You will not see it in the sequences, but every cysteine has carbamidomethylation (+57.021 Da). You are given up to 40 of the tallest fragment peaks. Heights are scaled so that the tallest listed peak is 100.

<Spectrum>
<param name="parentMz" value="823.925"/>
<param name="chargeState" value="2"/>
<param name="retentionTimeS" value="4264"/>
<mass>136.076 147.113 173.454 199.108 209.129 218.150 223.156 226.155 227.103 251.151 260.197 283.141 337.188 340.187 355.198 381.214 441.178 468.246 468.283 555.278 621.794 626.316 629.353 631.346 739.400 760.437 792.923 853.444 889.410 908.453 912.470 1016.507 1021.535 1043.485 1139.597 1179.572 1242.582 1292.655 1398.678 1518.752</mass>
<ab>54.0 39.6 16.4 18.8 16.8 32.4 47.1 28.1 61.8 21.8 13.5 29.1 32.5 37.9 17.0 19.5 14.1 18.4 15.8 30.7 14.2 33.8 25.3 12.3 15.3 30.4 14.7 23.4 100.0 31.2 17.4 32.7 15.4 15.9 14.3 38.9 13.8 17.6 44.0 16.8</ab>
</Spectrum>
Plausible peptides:
  KPEIYYNIASSYAK | confident, 99%
Modifications: none
Molecular formula: C77H115N17O23
Protein's organism: Fusobacterium nucleatum
Observed mass: 1645.835 Da
Ion assignments:
- y1 +K, 147.113
- y2 +A, 218.150
- y3 +Y, 381.214
- y4 +S, 468.246
- y5 +S, 555.278
- y6 +A, 626.316
- y7 +I, 739.400
- y8 +N, 853.444
- y9 +Y, 1016.507
- y10 +Y, 1179.572
- y11 +I, 1292.655
- y13 +PE, 1518.752
- b2 +KP, 226.155
- b3 +E, 355.198
- b4 +I, 468.283
- b5 +Y, 631.346
- b7 +YN, 908.453
- b8 +I, 1021.535
- b2-NH3, 209.129
- b3-H2O, 337.188
- internal-PE-CO, 199.108
- internal-PE, 227.103
- internal-PEI, 340.187
- internal-YYN, 441.178
- imm(Y), 136.076
Likely also present: HISGDINPADLGFHR [z=2] - b2 251.151, y5 629.353, y8 912.470, y10 1139.597, y13 1398.678

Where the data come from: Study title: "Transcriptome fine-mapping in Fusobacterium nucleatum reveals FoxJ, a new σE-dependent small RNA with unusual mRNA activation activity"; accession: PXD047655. The sample originates from Fusobacterium nucleatum subsp. nucleatum ATCC 23726. Recorded for this sample: strain: ATCC 23726; material: cells; genome: NZ_CP028109.1. For digestion, trypsin was used. MS/MS on Orbitrap Fusion, fragmentation by HCD.